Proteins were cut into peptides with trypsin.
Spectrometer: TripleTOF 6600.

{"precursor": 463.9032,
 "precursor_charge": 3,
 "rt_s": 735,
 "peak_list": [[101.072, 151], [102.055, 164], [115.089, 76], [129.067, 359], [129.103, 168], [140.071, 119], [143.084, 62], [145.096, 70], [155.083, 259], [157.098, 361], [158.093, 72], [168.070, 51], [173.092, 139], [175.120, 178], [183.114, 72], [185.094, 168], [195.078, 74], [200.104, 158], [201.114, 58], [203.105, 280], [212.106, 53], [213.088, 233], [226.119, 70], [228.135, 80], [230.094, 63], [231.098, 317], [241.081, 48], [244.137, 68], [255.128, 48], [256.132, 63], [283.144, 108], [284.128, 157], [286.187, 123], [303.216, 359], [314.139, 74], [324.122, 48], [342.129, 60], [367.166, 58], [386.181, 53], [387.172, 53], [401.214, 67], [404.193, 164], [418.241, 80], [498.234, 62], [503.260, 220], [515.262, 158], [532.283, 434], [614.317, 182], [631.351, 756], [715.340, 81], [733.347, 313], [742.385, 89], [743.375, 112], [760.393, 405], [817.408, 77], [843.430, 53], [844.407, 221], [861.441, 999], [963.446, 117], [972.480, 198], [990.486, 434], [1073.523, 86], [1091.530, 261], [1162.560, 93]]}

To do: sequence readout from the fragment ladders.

Neutral precursor mass: 1388.688 Da, from m/z 463.9032 at charge 3+.

y ions read from the C-terminal end; the starting point is water plus a proton (19.018):
y2 303.216: +284.198 = a gap, perhaps K + R
y3 418.241: +115.025 = D
y4 532.283: +114.042 = N
y5 631.351: +99.068 = V
y6 760.393: +129.042 = E
y7 861.441: +101.048 = T
y8 990.486: +129.045 = E
y9 1091.530: +101.044 = T
y10 1162.560: +71.030 = A
Last y -> MH+ (whole peptide): 227.14 = a gap, perhaps A + R, or L/I + N, or Q + V

The b-ion series, read from the N-terminus, with a start of 1.007 (one proton):
b(n) 157.098: +156.091 = a gap, perhaps R, or G + V
b(n) 228.135: +71.037 = A

Together the steps give [156.091 Da]AATETEVND[284.198 Da], with each open stretch written as its mass.

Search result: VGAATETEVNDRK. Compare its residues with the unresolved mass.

Gap 156.091 -> VG (156.090)
Gap 284.198 -> RK (284.196)
The peptide's calculated mass is 1388.690 Da.

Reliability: 99%
Fragment annotation: 101.07 -> GA-CO internal | 102.06 -> imm. E | 129.07 -> GA internal | 129.10 -> a2 | 145.10 -> AT-CO internal | 155.08 -> AT-H2O internal | 157.10 -> b2 | 173.09 -> AT internal | 200.10 -> GAA internal | 201.11 -> y3-NH3 2+ | 203.11 -> TE-CO internal | 213.09 -> TE-H2O internal | 228.14 -> b3 | 231.10 -> TE internal | 286.19 -> y2-NH3 | 303.22 -> y2 | 386.18 -> NDR internal | 401.21 -> y3-NH3 | 418.24 -> y3 | 515.26 -> y4-NH3 | 532.28 -> y4 | 614.32 -> y5-NH3 | 631.35 -> y5 | 742.39 -> y6-H2O | 743.38 -> y6-NH3 | 760.39 -> y6 | 843.43 -> y7-H2O | 844.41 -> y7-NH3 | 861.44 -> y7 | 990.49 -> y8 | 1073.52 -> y9-H2O | 1091.53 -> y9 | 1162.56 -> y10